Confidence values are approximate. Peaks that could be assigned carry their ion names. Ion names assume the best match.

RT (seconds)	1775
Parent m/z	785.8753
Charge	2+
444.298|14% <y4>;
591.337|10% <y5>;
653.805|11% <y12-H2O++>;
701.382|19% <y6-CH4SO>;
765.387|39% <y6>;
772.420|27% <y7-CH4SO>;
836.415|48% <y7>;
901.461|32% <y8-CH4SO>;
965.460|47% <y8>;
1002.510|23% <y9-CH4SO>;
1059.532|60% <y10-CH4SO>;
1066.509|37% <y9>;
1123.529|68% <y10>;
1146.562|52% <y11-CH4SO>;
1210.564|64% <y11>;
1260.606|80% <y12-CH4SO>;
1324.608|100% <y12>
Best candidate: FVNSGTEAC[Propionamide]M[Oxidation]GVLR
Reliability: 90%
PTMs: propionamide on C9 and oxidation on M10
Theoretical neutral mass: 1569.7279 Da
Matched intensity: 100%
Backbone bonds with an ion: 9 of 13
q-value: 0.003

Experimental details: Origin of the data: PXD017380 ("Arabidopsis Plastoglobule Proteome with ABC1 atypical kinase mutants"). The sample originates from Arabidopsis thaliana. The sample: strain: Col-0; time: 2.5 weeks growth; medium: soil, 16 hour photoperiod. The protease used was trypsin. Spectra from Q Exactive.